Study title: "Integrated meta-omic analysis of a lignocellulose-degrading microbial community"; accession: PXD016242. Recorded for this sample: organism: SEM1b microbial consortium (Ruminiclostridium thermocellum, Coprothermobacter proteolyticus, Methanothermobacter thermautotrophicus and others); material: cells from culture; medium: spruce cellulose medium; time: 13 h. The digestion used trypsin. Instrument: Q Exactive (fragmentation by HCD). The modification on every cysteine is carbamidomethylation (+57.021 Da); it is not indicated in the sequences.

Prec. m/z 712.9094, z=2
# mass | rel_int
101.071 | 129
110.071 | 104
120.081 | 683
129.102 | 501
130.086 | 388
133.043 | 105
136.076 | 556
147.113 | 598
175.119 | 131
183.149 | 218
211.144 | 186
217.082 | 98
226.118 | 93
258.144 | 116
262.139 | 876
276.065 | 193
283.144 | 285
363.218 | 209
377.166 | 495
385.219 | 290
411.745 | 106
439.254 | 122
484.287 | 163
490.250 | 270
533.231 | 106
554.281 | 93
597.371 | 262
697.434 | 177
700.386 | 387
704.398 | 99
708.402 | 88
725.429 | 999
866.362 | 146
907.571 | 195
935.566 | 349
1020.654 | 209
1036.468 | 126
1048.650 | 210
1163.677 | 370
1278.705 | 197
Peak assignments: {"147.113": "y1", "262.139": "y2", "377.166": "y3", "490.250": "y4", "700.386": "y6", "385.219": "b3", "484.287": "b4", "597.371": "b5", "725.429": "b6", "363.218": "b6(2+)", "411.745": "b7(2+)", "935.566": "b8", "1048.650": "b9", "1163.677": "b10", "1278.705": "b11", "129.102": "y1-18", "130.086": "y1-17", "708.402": "b6-17", "697.434": "a6", "907.571": "a8", "1020.654": "a9", "704.398": "precursor-17(2+)", "183.149": "internal PL-28", "211.144": "internal PL", "226.118": "internal QP", "439.254": "internal PLID", "554.281": "internal PLIDD", "101.071": "Q immonium"}
Shortlist:
1. RLDVLQPLIDDK	99%
Calculated mass: 1423.8035 Da
Share of listed intensity explained: 76%
Cleavages seen: 9 of 11
Protein: Type II secretion system protein E (Cthe_1339, A3DF42)
Organism: Acetivibrio thermocellus